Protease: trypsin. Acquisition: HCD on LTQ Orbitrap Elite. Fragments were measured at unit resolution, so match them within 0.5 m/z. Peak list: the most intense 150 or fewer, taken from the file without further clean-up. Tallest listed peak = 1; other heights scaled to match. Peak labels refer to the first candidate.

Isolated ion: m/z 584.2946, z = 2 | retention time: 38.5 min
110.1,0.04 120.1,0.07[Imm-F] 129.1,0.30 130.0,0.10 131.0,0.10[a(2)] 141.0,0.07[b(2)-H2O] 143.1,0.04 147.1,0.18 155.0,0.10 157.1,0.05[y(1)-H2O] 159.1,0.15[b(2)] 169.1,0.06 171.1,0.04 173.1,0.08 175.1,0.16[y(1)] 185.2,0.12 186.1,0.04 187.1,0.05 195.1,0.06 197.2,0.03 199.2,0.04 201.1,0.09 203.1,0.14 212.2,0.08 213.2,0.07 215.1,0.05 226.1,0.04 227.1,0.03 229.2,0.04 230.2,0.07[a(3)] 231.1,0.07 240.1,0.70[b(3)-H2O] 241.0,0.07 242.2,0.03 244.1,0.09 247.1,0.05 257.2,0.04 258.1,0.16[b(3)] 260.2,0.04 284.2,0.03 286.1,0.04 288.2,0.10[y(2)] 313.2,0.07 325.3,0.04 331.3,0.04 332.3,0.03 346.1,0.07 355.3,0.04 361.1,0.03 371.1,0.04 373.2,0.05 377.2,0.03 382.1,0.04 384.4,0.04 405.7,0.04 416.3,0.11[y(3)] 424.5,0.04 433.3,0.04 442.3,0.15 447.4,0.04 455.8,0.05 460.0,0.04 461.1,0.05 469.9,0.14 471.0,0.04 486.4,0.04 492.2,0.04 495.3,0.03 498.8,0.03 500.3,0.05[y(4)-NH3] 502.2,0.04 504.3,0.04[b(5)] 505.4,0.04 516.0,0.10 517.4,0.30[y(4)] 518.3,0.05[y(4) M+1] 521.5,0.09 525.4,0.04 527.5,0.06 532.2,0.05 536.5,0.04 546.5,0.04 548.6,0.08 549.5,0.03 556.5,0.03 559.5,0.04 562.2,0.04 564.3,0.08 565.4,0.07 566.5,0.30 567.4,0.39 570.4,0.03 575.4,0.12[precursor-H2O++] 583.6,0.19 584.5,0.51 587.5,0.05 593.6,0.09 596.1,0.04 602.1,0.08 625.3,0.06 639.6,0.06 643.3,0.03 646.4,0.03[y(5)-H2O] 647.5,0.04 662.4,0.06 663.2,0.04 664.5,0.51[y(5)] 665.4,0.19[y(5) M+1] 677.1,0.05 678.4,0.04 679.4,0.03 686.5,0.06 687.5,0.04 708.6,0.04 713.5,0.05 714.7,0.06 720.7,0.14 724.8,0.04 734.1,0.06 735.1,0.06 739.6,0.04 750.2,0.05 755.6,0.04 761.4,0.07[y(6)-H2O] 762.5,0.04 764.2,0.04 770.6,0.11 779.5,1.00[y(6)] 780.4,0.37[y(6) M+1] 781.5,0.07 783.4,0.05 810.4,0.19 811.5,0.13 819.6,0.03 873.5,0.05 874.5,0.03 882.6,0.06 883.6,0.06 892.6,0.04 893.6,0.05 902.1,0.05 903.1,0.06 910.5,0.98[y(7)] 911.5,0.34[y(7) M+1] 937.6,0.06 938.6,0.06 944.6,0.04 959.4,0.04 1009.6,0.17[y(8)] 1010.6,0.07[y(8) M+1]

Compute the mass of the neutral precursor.
In daltons, 1166.575, from (m/z − 1.00728) × 2.

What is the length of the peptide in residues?
The peptide has 10 residues.

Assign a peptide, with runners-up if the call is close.
GTVMDFTQLR (prob. 99%)

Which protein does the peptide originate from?
Aldose 1-epimerase (Ccel_1431, B8I1I7, Ruminiclostridium cellulolyticum), residues 223 to 232.

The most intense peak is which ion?
m/z 779.5 corresponds to y(6), i.e. the last 6 residues (DFTQLR), charge 1+.

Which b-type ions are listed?
b2, b3 and b5.